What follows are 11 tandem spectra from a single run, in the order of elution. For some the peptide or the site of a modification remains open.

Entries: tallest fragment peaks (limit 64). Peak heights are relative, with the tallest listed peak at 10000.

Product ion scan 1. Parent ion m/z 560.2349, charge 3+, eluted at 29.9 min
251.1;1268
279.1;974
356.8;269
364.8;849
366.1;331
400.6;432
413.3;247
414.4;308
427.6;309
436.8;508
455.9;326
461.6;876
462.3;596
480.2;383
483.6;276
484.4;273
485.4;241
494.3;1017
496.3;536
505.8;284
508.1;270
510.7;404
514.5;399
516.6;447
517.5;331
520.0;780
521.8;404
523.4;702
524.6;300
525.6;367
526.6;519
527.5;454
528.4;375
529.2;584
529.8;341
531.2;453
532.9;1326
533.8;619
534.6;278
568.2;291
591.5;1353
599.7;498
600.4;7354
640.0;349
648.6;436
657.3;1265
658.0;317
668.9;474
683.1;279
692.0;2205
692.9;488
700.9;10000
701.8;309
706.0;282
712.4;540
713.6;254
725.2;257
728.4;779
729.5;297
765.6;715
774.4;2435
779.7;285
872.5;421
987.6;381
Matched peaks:
y6+ 728.4
y6++ 364.8
y8+ +GS 872.5
y8++ 436.8
y9++ +N(deam) 494.3
y11++ +PD 600.4
y12++ +N 657.3
y13++ +S 700.9
y14++ +F 774.4
b2+ +MF 279.1
b3+ +S 366.1
b4+ +N 480.2
y13-H2O+++ 461.6
a2+ 251.1
y11-H2O++ or y11-NH3++ 591.5
y13-H2O++ or b6+ 692.0
y6+ isotope 729.5
ID: MFSNPDN(deam)GSPAM(ox)THR [good]

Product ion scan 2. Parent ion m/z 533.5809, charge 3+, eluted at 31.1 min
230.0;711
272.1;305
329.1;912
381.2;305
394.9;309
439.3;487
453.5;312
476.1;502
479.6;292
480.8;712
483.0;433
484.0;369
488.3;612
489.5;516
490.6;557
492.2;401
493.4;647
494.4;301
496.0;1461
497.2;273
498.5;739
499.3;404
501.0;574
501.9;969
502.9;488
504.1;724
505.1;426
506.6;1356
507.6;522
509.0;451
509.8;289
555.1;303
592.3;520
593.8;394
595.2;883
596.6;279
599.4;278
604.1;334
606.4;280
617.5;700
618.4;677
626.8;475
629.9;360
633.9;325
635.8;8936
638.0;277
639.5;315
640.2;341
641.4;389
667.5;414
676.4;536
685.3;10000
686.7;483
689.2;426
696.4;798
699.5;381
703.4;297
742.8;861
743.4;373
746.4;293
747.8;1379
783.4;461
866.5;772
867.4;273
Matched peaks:
y3+ +FSK 381.2
y4+ +D 496.0
y5+ +V 595.2
y6+ +T 696.4
y7+ +S 783.4
y11++ 635.8
y12++ +V 685.3
y13++ +D 742.8
b2+ +ND 230.0
b3+ +V 329.1
y4+ isotope 497.2
ID: NDVSREN(deam)STVDFSK [good]

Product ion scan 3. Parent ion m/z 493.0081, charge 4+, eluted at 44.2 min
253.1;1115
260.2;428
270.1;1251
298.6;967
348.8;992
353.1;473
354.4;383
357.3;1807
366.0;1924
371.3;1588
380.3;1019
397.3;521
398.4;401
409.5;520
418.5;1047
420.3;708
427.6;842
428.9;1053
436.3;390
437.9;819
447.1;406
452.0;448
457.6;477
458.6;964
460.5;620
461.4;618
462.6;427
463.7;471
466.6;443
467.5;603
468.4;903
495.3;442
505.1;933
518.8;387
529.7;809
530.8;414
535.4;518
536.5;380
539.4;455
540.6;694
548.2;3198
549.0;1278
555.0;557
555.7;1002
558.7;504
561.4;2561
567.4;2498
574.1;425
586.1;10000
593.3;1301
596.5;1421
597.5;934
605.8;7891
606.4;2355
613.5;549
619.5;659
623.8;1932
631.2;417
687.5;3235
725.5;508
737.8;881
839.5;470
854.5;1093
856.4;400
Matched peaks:
y2+ +LK 260.2
y3+ +H 397.3
y6+ +S(fo)NV 725.5
y7+ +E 854.5
y9++ +LQ 548.2
y9+++ 366.0
y10++ +D 605.8
y11++ +Y 687.5
b2+ +LR 270.1
b4+ +PQ 495.3
b5+ +T 596.5
b7++ +YD 437.9
y5-NH3+ 593.3
b6++ or y3-NH3+ 380.3
y12++ or b12++ 737.8
ID: LRPQTYDLQES(fo)NVHLK [good]

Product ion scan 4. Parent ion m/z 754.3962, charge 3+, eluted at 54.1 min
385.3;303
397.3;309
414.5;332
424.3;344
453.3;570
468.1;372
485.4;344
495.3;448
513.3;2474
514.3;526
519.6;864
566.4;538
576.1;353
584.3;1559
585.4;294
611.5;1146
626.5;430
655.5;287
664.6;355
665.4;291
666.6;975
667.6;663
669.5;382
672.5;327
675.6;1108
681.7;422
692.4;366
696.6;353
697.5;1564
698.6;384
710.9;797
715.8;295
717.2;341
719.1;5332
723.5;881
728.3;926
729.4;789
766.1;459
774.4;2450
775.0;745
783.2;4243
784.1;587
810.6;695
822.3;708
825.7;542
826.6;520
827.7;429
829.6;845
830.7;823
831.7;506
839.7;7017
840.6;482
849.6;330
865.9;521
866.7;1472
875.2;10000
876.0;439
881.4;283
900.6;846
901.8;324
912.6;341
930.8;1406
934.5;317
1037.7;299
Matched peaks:
y3+ +PLR 385.3
y7+ 829.6
y8+ +A 900.6
y9++ +H 519.6
y11++ +AL 611.5
y12++ +Q 675.6
y13++ +S 719.1
y14++ +Q 783.2
y15++ +L 839.7
y17++ +E(-h2o)A 930.8
b6+ 584.3
b7+ +L 697.5
b9+ +QS 912.6
y12-H2O++ 666.6
b5+ or y4+ 513.3
y16++ or b17++ 875.2
b6+ isotope 585.4
b7+ isotope 698.6
y8+ isotope 901.8
ID: KAAME(-h2o)ALQSQALHATSQQPLR [fair]; else KAAMEALQS(-h2o)QALHATSQQPLR [speculative]
Positional isomers that this scan does not fully resolve.

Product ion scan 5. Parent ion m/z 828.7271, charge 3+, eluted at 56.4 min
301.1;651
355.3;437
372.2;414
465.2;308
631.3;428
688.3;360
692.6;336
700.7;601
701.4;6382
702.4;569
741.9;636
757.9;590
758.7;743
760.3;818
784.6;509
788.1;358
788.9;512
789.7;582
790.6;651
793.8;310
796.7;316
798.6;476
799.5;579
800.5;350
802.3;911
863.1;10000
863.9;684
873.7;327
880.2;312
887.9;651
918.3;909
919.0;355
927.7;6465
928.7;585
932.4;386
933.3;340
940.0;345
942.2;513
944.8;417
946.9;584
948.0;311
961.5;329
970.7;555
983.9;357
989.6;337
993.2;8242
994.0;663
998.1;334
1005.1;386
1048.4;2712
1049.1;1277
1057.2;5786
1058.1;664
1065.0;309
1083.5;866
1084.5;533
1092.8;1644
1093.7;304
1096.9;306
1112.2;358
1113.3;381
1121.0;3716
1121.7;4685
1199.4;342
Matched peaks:
y6+ 688.3
y8+ +DE 932.4
y12++ 701.4
y13++ +L 757.9
y15++ +PL 863.1
y16++ +E 927.7
y17++ +M 993.2
y18++ +Q 1057.2
y19++ +A 1092.8
y20++ +G 1121.0
b3+ +DQG 301.1
b6+ +AQM 631.3
b7+ +E 760.3
b10+ +PLL 1083.5
y16-H2O++ 918.3
b10+ isotope 1084.5
ID: DQGAQMEPLLPTRN(deam)DEEAVVDR [good]

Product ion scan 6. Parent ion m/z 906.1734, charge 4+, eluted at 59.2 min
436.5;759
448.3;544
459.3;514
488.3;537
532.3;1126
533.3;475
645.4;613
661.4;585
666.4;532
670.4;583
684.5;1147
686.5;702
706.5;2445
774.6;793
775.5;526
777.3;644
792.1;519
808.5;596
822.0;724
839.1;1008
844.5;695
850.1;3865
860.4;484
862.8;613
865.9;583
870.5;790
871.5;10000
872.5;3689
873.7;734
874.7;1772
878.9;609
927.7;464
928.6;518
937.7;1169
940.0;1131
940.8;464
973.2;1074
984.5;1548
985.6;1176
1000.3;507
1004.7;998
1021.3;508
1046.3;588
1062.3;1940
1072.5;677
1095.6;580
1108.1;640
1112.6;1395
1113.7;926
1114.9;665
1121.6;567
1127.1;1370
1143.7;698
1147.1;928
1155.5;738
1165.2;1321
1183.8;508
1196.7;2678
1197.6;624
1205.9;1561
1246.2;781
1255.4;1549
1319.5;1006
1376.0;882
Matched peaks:
y4+ 532.3
y5+ +E 661.4
y6+ +L 774.6
y7+ +P 871.5
y8+ +L 984.5
y9+ +Q 1112.6
y16++ 937.7
y17++ +A 973.2
y30+++ 1165.2
b6+ 686.5
b9+ +KEE 1072.5
b14++ 839.1
b15++ +A 874.7
b16++ +M 940.0
b17++ +E 1004.7
b18++ +D 1062.3
b21++ +EGT 1205.9
b22++ +V 1255.4
b23++ +Q 1319.5
b24++ +L 1376.0
b21-H2O++ 1196.7
y4+ isotope 533.3
y7+ isotope 872.5
y8+ isotope 985.6
y9+ isotope 1113.7
ID: KLEDAEKEEEQSM(ox)LAMEDEGTVQLPLEGHYR selected as M+1 [good]; else KLEDAEKEEEQ(deam)SM(ox)LAMEDEGTVQLPLEGHYR [speculative]
The 1 Da shift has two readings: isotope or deamidation.

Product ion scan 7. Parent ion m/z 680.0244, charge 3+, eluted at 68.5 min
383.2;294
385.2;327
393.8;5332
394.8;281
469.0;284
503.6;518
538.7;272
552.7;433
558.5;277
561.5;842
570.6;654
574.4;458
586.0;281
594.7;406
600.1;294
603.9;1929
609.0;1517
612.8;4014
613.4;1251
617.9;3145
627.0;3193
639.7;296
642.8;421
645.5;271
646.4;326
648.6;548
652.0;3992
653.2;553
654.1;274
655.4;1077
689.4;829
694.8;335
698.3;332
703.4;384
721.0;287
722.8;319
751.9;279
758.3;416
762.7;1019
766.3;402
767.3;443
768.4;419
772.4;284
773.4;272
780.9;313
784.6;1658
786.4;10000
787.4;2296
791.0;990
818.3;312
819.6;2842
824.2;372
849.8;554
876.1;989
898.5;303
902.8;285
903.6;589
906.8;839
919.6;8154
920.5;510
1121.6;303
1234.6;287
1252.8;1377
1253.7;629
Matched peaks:
y5+ 574.4
y6+ +D 689.4
y7+ +P 786.4
y7++ 393.8
y14++ 762.7
y15++ +G 791.0
y16++ +G 819.6
y17++ +L 876.1
y18++ +S 919.6
y18+++ 613.4
b13+ 1252.8
b13++ 627.0
b4-H2O+ 383.2
b12-H2O++ 561.5
b13-H2O+ 1234.6
b13-H2O++ 617.9
y7+ isotope 787.4
b13+ isotope 1253.7
ID: SLSLGGHVGFD(-h2o)SLPDQLVSK [speculative]; else SLSLGGHVGFDS(-h2o)LPDQLVSK [speculative]
Positional isomers that this scan does not fully resolve.

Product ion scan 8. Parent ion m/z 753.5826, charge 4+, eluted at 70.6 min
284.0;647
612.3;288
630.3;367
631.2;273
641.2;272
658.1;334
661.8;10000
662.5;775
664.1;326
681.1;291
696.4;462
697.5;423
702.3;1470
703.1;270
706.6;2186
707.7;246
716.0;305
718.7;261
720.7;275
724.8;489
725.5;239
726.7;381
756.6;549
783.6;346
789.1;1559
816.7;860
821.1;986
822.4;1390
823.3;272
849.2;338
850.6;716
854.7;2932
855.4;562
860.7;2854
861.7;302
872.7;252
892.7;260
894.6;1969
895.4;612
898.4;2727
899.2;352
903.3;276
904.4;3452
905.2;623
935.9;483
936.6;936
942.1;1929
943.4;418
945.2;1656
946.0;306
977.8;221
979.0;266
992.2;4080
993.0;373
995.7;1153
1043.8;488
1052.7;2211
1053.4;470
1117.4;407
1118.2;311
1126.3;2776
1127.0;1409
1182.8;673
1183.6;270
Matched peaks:
y12++ 756.6
y13++ +E 821.1
y14++ +F 894.6
y15++ +T 945.2
y16++ +T 995.7
y17++ +N 1052.7
y17+++ 702.3
y18++ +F 1126.3
y19+++ +L 789.1
y20+++ +T 822.4
y21+++ +N 860.7
y22+++ +M 904.4
y23+++ +L 942.1
ID: STLMNTLFNTTFETEEAS(fo)HHEEC(cam)VR [tentative]; else STLMNTLFNTTFET(fo)EEASHHEEC(cam)VR [speculative]
Positional isomers that this scan does not fully resolve.

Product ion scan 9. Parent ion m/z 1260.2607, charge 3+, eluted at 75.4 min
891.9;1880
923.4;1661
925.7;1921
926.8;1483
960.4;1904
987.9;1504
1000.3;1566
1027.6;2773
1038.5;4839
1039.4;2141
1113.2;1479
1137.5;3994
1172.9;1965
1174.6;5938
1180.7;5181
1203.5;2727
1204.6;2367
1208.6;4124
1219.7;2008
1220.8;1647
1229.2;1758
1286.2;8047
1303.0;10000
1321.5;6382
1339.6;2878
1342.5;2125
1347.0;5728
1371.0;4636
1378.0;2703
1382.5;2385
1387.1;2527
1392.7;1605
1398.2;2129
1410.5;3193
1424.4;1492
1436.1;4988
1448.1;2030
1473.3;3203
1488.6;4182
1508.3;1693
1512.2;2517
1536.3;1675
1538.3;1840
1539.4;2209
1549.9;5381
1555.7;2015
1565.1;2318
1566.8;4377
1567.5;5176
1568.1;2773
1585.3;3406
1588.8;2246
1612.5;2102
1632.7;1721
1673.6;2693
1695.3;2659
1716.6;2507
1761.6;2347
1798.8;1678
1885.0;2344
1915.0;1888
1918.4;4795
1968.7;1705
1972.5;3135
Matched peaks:
y7+ 923.4
y8+ +D 1038.5
y9+ +V 1137.5
y10+ +A 1208.6
y22++ 1303.0
y24++ +PA 1387.1
b11+ 1174.6
b21++ 1172.9
b22++ +L 1229.2
b25++ +LAV 1371.0
b29++ 1585.3
y11+ or b24++ 1321.5
y8+ isotope 1039.4
ID: FILGEEDDSPAPPQLFTELDELLAVDGQEM(ox)EWK selected as M+1 [tentative]

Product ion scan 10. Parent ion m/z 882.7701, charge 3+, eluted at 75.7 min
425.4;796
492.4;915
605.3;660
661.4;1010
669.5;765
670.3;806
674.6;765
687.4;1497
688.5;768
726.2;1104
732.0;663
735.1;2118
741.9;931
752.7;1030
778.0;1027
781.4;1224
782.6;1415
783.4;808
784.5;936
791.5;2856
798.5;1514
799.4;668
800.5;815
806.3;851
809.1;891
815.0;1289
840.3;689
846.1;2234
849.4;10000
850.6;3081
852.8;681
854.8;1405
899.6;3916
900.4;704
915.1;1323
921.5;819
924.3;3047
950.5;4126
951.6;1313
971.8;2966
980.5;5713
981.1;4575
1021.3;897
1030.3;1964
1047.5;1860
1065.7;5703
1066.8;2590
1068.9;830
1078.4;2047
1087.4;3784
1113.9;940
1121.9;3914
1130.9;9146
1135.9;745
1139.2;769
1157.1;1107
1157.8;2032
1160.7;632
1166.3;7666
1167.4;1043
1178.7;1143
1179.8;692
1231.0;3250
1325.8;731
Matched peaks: -
ID: unassigned

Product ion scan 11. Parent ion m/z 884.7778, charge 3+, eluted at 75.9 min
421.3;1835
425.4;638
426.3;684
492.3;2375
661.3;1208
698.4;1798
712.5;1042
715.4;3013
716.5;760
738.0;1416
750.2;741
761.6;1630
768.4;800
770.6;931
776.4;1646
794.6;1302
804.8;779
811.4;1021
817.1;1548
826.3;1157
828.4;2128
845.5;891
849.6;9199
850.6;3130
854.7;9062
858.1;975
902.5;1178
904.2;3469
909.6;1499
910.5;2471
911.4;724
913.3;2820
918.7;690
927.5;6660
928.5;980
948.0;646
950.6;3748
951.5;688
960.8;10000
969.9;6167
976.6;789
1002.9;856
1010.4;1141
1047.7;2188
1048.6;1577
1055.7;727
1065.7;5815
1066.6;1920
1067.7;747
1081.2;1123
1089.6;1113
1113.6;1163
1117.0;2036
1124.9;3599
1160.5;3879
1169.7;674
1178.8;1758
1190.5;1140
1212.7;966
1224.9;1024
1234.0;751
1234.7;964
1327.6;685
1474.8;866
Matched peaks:
y3+ +FVR 421.3
y4+ +A 492.3
y7+ +PFI 849.6
y7++ 425.4
y8+ +T 950.6
y9+ +D 1065.7
y10+ +L 1178.8
y13++ +VDF 770.6
y16++ +VGE 913.3
y17++ +L 969.9
y22++ 1234.0
b7+ 715.4
b8+ +L 828.4
b9+ +V 927.5
b11+ +GE 1113.6
b12+ +V 1212.7
b13+ +D 1327.6
b14+ +F 1474.8
b14++ 738.0
b15++ +L 794.6
b17++ +DT 902.5
b20++ +PFI 1081.2
b21++ +A 1117.0
b22++ +F 1190.5
y9-H2O+ 1047.7
y13-H2O++ 761.6
y15-H2O++ 854.7
y16-H2O++ 904.2
y17-H2O++ 960.8
y20-H2O++ 1124.9
b7-NH3+ 698.4
b8-NH3+ 811.4
b9-NH3+ 910.5
b7+ isotope 716.5
y7+ isotope 850.6
b9-NH3+ isotope 911.4
b9+ isotope 928.5
y8+ isotope 951.5
y9+ isotope 1066.6
ID: DAEAS(fo)NVLVGEVDFLDTPFIAFVR [fair]; else (fo)-DAEASNVLVGEVDFLDTPFIAFVR [speculative]
Positional isomers that this scan does not fully resolve.

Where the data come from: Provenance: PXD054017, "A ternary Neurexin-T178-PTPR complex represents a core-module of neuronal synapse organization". Species listed for the study: Mus musculus and Rattus norvegicus. Proteolysis: trypsin. How were the ions fragmented? By CID. Low-resolution MS/MS; allow 0.5 m/z on fragment masses.